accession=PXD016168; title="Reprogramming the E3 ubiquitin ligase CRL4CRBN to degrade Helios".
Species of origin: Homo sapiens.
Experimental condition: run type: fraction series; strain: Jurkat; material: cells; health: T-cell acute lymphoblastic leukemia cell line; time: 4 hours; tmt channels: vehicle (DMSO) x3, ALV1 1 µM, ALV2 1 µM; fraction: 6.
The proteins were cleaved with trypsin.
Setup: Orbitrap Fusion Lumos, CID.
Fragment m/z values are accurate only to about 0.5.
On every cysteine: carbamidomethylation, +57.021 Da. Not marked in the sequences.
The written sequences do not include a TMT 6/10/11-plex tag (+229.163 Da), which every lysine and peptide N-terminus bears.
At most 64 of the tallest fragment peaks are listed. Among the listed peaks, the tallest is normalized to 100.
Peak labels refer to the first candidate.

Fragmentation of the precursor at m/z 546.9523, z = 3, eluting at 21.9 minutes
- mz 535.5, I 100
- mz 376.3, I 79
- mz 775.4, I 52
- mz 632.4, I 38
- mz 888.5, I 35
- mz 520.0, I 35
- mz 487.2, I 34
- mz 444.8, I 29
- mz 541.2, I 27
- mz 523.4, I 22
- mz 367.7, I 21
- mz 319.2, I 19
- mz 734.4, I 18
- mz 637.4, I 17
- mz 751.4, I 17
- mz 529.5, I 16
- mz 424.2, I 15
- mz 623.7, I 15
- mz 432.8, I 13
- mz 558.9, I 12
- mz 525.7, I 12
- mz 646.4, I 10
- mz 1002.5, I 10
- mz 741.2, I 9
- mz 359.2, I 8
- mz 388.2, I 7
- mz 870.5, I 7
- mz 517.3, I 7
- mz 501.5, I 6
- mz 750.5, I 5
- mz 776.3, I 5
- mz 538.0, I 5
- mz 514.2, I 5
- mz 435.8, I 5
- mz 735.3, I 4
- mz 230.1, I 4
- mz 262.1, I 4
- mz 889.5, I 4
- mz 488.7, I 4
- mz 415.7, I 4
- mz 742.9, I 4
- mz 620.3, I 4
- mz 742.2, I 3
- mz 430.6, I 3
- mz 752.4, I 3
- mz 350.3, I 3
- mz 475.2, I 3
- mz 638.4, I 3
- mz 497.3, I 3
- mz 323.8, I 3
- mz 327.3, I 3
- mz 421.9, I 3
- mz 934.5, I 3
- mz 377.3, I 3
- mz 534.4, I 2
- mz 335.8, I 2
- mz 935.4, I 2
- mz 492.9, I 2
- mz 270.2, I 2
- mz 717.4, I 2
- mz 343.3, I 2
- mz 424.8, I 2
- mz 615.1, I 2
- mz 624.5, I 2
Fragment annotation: y1 +K (376.3), y2 +M(+15.99) (523.4), y2^2 (262.1), y3 +N (637.4), y3^2 (319.2), y4 +N (751.4), y5^2 +I (432.8), y6^2 +E (497.3), b3 +DTA (517.3), b4 +E (646.4), b5 +E (775.4), b5^2 (388.2), b6 +I (888.5), b6^2 (444.8), b7 +N (1002.5), b8^2 +N (558.9), b9^2 +M(+15.99) (632.4), y1-NH3 (359.2), y3-NH3 (620.3), y4-NH3 (734.4), b6-H2O (870.5), y5-NH3^2 or y5-H2O^2 (424.2), prec-H2O^3 (541.2), y1 13C (377.3), y3 13C (638.4), y4-NH3 13C (735.3), y4 13C (752.4), b5 13C (776.3), b6 13C (889.5)
Peptide: DTAEEINNM(+15.99)K
Probability correct: 99%
Modifications: oxidation on M9 | Molecular formula: C62[13C]8H117N15[15N]2O25S | Intensity explained: 59% | Cleavages seen: 7 of 9 | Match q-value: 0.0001 | Source protein: BRCA1-associated protein (BRAP, Q7Z569) | Residues: 433-442 | Stretches of unproven order: D1-A3